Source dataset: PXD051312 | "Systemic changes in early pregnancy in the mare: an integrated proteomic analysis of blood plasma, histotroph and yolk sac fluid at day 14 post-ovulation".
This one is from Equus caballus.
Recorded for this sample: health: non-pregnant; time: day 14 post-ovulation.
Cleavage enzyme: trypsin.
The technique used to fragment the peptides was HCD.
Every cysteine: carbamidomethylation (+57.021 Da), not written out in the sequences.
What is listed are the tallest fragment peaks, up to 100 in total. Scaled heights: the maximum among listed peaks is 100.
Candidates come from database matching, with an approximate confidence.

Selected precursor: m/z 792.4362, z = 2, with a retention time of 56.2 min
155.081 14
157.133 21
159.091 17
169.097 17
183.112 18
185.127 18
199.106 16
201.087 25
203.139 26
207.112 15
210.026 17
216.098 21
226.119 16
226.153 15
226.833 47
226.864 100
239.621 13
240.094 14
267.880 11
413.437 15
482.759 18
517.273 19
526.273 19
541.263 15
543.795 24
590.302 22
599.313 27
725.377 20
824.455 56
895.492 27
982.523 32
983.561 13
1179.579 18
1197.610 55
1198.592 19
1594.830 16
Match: AEEGPKLVASSQLALA, 0.90
Modified residues: none | Formula: C69H118N18O24 | Monoisotopic mass: 1582.8566 Da | Error: +0.8 ppm | Explained intensity: 46% | Bond coverage: 7 of 15 | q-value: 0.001 | Source protein: Albumin (ALB, P35747) | Protein positions: 592-607 | Organism: Equus caballus | Neutral mass: 1582.858 Da | Peptide ends: one end was not made by the enzyme
Fragment annotation:
int. GP	155.081
y(2)-H2O	185.127
b(2)	201.087
y(2)	203.139
int. SQ	216.098
int. PK	226.153
b(10)-H2O++	482.759
b(11)-H2O++	526.273
b(12)-H2O++	590.302
b(12)++	599.313
b(7)	725.377
b(8)	824.455
b(9)	895.492
b(10)	982.523
b(12)	1197.610